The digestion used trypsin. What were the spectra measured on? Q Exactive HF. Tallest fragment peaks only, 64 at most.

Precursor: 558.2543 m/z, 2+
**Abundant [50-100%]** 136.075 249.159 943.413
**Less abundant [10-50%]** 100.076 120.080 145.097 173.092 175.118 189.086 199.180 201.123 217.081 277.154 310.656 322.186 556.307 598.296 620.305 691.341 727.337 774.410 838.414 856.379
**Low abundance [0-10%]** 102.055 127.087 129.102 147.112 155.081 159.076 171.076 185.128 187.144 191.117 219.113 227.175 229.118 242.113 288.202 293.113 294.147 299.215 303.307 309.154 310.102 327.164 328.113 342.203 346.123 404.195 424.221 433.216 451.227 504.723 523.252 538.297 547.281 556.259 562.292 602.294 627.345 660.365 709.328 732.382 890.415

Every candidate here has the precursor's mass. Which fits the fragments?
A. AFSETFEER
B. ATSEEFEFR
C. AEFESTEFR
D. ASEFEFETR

ATSEEFEFR, listed as B. For the b and y ions, the match counts are 2 for A, 8 for B, 3 for C and 2 for D.

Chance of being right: 0.99
Peak assignments: 175.118 [y1], 322.186 [y2], 451.227 [y3], 598.296 [y4], 727.337 [y5], 856.379 [y6], 943.413 [y7], 173.092 [b2], 433.216 [y3-18], 709.328 [y5-18], 155.081 [b2-18], 242.113 [b3-18], 145.097 [a2], 328.113 [int(SEE-18)], 346.123 [int(SEE)], 102.055 [Imm-E], 120.080 [Imm-F]